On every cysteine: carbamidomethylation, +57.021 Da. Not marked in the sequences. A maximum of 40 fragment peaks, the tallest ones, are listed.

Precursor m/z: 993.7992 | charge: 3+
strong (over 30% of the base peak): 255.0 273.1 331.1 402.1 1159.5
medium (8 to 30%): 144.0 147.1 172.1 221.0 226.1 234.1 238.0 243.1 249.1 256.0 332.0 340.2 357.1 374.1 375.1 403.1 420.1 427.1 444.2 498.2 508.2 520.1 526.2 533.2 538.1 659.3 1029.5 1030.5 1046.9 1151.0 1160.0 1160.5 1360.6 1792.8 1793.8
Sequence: [Carbamyl]-QTFLEPQNSVSSEETDDNKQNTLPSK
Conf.: 0.90
Not ruled out: none close
Modifications: carbamylation on the N-terminus
Chemical formula: C123H195N35O51
Calculated monoisotopic mass: 2978.3741 Da
Error: +0.6 ppm
Intensity explained: 61%
Backbone bonds with an ion: 14 of 25
Neutral mass: 2978.376 Da
Residues whose order the peaks leave open: P6-Q7, N8-V10, S11-E14, T15-D17, N18-Q20, N21-T22
Assigned peaks:
147.1,y1
234.1,y2
331.1,y3
444.2,y4
659.3,y6
1029.5,y9
1360.6,y12
1792.8,y16
1046.9,y19^2+
1159.5,y21^2+
172.1,b1
273.1,b2
420.1,b3
533.2,b4
427.1,y4-17
255.0,b2-18
402.1,b3-18
144.0,a1
1151.0,y21-17^2+ or y21-18^2+
1793.8,y16 isotope

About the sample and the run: Protease used: trypsin. Fragmentation = HCD. Fragment masses are of low resolution, good to about 0.5 m/z.